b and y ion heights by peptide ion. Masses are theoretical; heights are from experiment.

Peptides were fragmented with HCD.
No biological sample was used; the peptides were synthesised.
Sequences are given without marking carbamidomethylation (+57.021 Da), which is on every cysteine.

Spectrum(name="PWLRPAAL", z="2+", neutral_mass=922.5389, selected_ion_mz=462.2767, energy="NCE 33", data=[(826.493, 100, "y7"), (792.452, 9, "b7"), (721.414, 6, "b6"), (640.414, 90, "y6"), (553.325, 6, "b4"), (527.330, 18, "y5"), (397.223, 3, "b3"), (396.729, 5, "b7^2+"), (371.229, 9, "y4"), (361.211, 7, "b6^2+"), (325.692, 1, "b5^2+"), (284.139, 19, "b2"), (277.166, 2, "b4^2+"), (203.139, 4, "y2"), (132.102, 10, "y1")])

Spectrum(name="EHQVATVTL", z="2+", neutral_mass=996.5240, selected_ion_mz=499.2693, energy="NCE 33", data=[(866.437, 4, "b8"), (765.389, 13, "b7"), (666.321, 41, "b6"), (565.273, 30, "b5"), (494.236, 33, "b4"), (433.722, 2, "b8^2+"), (395.167, 50, "b3"), (383.198, 3, "b7^2+"), (333.664, 3, "b6^2+"), (332.218, 1, "y3"), (283.140, 1, "b5^2+"), (267.109, 31, "b2"), (233.150, 100, "y2"), (132.102, 46, "y1")])

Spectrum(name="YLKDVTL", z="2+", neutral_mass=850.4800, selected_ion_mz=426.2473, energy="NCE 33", data=[(720.393, 14, "b6"), (688.424, 21, "y6"), (619.345, 32, "b5"), (575.340, 61, "y5"), (520.277, 45, "b4"), (405.250, 6, "b3"), (360.700, 3, "b6^2+"), (277.155, 16, "b2"), (260.642, 2, "b4^2+"), (233.150, 41, "y2"), (132.102, 100, "y1")])

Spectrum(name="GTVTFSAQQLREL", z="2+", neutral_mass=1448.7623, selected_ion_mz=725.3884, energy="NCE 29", data=[(1291.700, 5, "y11"), (1192.632, 48, "y10"), (1189.632, 5, "b11"), (1091.584, 60, "y9"), (944.516, 100, "y8"), (920.447, 2, "b9"), (857.484, 38, "y7"), (786.447, 34, "y6"), (664.330, 2, "b7"), (659.841, 2, "b12^2+"), (658.388, 22, "y5"), (593.293, 1, "b6"), (546.296, 5, "y9^2+"), (530.330, 21, "y4"), (506.261, 4, "b5"), (472.762, 2, "y8^2+"), (417.246, 32, "y3"), (359.193, 21, "b4"), (258.145, 8, "b3"), (159.076, 9, "b2"), (132.102, 3, "y1")])

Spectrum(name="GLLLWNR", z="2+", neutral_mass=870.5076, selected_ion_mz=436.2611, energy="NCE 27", data=[(701.409, 67, "y5"), (588.325, 97, "y4"), (475.241, 100, "y3"), (397.281, 2, "b4"), (351.208, 5, "y5^2+"), (294.666, 2, "y4^2+"), (289.162, 9, "y2"), (284.197, 35, "b3"), (175.119, 6, "y1"), (171.113, 26, "b2")])

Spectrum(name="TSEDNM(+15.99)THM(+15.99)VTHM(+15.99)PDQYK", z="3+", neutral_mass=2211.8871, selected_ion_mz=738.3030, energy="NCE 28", data=[(1056.427, 17, "y17^2+"), (1012.911, 100, "y16^2+"), (952.366, 8, "b16^2+"), (948.390, 83, "y15^2+"), (890.876, 42, "y14^2+"), (888.337, 8, "b15^2+"), (833.855, 25, "y13^2+"), (797.350, 8, "y6"), (782.297, 25, "b13^2+"), (760.337, 33, "y12^2+"), (709.813, 17, "y11^2+"), (708.780, 8, "b12^2+"), (650.314, 58, "y5"), (467.708, 8, "y7^2+"), (438.235, 25, "y3"), (433.157, 8, "b4"), (189.087, 75, "b2"), (147.113, 25, "y1")])

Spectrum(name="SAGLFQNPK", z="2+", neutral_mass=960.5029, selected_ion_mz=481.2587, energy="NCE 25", data=[(874.478, 2, "y8"), (803.441, 95, "y7"), (746.420, 13, "y6"), (633.336, 100, "y5"), (486.267, 20, "y4"), (476.250, 2, "b5"), (437.743, 6, "y8^2+"), (402.224, 6, "y7^2+"), (373.713, 5, "y6^2+"), (358.208, 11, "y3"), (329.182, 13, "b4"), (317.171, 7, "y5^2+"), (244.166, 9, "y2"), (216.098, 38, "b3"), (159.076, 46, "b2"), (147.113, 1, "y1")])

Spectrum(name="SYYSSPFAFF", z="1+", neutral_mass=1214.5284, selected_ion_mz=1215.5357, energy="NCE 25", data=[(965.440, 4, "y8"), (903.388, 18, "b8"), (832.351, 6, "b7"), (715.345, 19, "y6"), (628.313, 100, "y5"), (588.230, 6, "b5"), (414.166, 8, "b3"), (384.192, 3, "y3"), (313.155, 7, "y2"), (251.103, 8, "b2"), (166.086, 2, "y1")])

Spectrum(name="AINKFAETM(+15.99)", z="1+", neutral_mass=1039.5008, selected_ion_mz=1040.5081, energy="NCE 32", data=[(875.462, 20, "b8"), (856.387, 11, "y7"), (774.414, 40, "b7"), (742.344, 13, "y6"), (645.372, 54, "b6"), (614.249, 6, "y5"), (574.335, 100, "b5"), (467.181, 4, "y4"), (427.266, 43, "b4"), (299.171, 40, "b3"), (267.101, 13, "y2"), (185.128, 20, "b2"), (166.053, 3, "y1")])

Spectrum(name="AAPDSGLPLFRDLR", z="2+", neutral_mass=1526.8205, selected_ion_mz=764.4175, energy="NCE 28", data=[(1353.716, 3, "b13"), (1240.632, 62, "b12"), (916.536, 3, "y7"), (728.899, 2, "y13^2+"), (693.380, 19, "y12^2+"), (612.299, 3, "b7"), (587.341, 51, "y10^2+"), (543.825, 1, "y9^2+"), (458.772, 2, "y7^2+"), (288.203, 100, "y2"), (175.119, 7, "y1")])